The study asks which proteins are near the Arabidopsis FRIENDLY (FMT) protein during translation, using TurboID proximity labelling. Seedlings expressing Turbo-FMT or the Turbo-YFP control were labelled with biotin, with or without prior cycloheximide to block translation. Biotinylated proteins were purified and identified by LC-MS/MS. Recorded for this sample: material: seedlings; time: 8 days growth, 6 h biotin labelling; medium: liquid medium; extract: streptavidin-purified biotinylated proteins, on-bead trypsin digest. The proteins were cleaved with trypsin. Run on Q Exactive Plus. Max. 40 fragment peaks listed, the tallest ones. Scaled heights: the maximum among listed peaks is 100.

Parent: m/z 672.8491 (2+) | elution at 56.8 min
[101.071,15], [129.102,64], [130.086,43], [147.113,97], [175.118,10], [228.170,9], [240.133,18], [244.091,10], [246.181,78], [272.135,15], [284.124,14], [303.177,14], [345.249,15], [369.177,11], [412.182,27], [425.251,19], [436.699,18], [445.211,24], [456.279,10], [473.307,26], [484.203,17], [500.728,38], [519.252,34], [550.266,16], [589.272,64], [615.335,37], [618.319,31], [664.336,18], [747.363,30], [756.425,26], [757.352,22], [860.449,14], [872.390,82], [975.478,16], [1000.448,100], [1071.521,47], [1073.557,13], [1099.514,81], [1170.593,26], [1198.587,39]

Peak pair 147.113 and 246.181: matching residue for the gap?
The spacing comes out at 99.068. That corresponds to valine (V), residue mass 99.068.

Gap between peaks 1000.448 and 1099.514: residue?
A gap of 99.066 fits valine (V), residue mass 99.068.

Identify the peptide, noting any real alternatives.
{"DRGPYPADQVVK": "99%"}

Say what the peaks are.
mz,ion
147.11,y_1
246.18,y_2
345.25,y_3
473.31,y_4
756.43,y_7
1073.56,y_10
615.34,y_11²⁺
272.14,b_2
589.27,b_5
872.39,b_8
436.70,b_8²⁺
1000.45,b_9
500.73,b_9²⁺
1099.51,b_10
550.27,b_10²⁺
1198.59,b_11
129.10,y_1-H2O
130.09,y_1-NH3
228.17,y_2-H2O
456.28,y_4-NH3
1071.52,a_10
1170.59,a_11
664.34,prec-NH3²⁺
244.09,int DQ
284.12,int PAD
412.18,int PADQ
101.07,Imm-Q

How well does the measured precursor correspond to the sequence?
The calculated value is m/z 672.8490, and the resulting error is +0.2 ppm.

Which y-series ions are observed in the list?
y1, y2, y3, y4, y7, y10 and y11.